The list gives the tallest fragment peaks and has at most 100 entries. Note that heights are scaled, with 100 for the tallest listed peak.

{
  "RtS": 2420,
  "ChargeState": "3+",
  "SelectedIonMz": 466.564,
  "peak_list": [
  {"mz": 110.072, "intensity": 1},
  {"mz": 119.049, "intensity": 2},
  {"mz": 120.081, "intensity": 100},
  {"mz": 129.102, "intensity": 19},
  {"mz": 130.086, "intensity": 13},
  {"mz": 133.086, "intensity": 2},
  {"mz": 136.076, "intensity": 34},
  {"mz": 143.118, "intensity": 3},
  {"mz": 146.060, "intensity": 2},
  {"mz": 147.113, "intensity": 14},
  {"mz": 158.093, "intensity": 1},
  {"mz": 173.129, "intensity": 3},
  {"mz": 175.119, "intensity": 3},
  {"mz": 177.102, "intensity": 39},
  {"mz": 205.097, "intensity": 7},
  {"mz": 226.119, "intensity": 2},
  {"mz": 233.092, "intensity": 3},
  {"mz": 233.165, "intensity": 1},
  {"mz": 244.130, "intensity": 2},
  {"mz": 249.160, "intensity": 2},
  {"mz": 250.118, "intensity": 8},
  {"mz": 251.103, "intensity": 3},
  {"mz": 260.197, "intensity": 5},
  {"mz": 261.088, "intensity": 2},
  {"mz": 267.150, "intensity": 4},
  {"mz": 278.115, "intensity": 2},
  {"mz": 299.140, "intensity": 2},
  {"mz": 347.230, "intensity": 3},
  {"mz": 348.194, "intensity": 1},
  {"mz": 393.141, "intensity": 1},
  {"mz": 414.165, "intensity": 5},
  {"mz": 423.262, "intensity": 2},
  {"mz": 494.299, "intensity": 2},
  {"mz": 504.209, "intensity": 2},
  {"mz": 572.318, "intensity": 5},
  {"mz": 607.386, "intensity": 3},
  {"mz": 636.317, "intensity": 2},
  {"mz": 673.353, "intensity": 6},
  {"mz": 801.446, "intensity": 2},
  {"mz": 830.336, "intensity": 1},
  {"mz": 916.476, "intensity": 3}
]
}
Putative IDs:
* GFNYDKSYYIK (firm, 99%)
Mods: none | Formula: C67H92N14O19 | Bond coverage: 7 of 10 | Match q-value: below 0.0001
Fragment assignments: 120.081 [imm(F)], 177.102 [a2], 136.076 [imm(Y)], 129.102 [y1-H2O], 147.113 [y1], 130.086 [y1-NH3], 250.118 [int(NY-CO)], 205.097 [b2], 673.353 [y5], 260.197 [y2], 414.165 [int(SYY)], 233.092 [int(SY-H2O)], 251.103 [int(SY)], 916.476 [y7], 423.262 [y3], 244.130 [int(DK)], 801.446 [y6], 278.115 [int(NY)], 393.141 [int(NYD)]

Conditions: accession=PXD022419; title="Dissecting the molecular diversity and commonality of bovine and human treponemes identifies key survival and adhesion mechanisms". Digestion was done with trypsin. The mass spectrometer used for acquisition was Q Exactive.